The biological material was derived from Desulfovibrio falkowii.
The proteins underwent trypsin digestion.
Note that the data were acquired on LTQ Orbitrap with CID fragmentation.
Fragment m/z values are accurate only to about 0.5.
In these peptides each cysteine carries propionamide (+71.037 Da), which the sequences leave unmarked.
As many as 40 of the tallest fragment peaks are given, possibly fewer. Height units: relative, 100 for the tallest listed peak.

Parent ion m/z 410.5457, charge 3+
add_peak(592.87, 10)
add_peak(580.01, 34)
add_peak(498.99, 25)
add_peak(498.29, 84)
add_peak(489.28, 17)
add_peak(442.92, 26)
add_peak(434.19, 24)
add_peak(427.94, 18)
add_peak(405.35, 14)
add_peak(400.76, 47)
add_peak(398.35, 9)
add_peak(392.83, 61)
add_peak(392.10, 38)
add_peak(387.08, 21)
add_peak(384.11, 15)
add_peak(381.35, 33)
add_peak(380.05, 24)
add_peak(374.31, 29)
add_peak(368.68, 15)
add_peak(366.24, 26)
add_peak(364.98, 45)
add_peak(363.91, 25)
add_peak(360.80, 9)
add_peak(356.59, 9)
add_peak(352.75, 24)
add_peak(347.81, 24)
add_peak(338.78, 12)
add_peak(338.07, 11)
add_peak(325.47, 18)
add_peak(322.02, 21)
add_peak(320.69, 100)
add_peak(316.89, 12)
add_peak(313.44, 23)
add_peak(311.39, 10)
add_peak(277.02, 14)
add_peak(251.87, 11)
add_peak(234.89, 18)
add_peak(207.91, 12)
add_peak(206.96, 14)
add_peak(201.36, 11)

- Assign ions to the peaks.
  y9 2+ = 498.29; y10 2+ = 580.01

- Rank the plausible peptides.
  AYEVHDLGIGR
Conf.: 0.95
Runners-up: none found

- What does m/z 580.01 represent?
  m/z 580.01 is y10 2+: the last 10 residues (YEVHDLGIGR), charge 2+.

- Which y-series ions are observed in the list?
  y9 and y10.

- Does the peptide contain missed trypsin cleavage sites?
  Zero missed sites.

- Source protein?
  Alkyl hydroperoxide reductase C (ahpC, A0ABQ0EA03), residues 134 to 144.